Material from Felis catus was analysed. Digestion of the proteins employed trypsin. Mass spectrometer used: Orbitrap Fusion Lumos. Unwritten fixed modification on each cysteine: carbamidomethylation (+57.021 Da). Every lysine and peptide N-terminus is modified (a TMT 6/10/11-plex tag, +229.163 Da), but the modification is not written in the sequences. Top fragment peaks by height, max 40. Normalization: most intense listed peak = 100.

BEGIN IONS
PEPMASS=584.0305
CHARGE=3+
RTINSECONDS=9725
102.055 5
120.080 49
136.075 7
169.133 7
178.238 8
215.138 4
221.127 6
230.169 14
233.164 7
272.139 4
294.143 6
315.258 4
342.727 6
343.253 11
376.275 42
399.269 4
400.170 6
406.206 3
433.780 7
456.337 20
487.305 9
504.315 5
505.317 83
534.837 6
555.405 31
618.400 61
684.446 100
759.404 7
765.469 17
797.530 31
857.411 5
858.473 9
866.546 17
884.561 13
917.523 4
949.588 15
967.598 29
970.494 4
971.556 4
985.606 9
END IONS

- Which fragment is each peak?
  102.055 [immonium E]; 120.080 [immonium F]; 230.169 [cleaved tag]; 315.258 [a1]; 343.253 [b1]; 376.275 [y1]; 456.337 [b2]; 487.305 [y2-H2O]; 505.317 [y2]; 555.405 [b3]; 618.400 [y3]; 684.446 [b4]; 765.469 [y4]; 797.530 [b5]; 866.546 [b6-H2O]; 884.561 [b6]; 967.598 [b7-H2O]; 985.606 [b7]

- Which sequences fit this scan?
  ILVELSTFLEK, probability 99%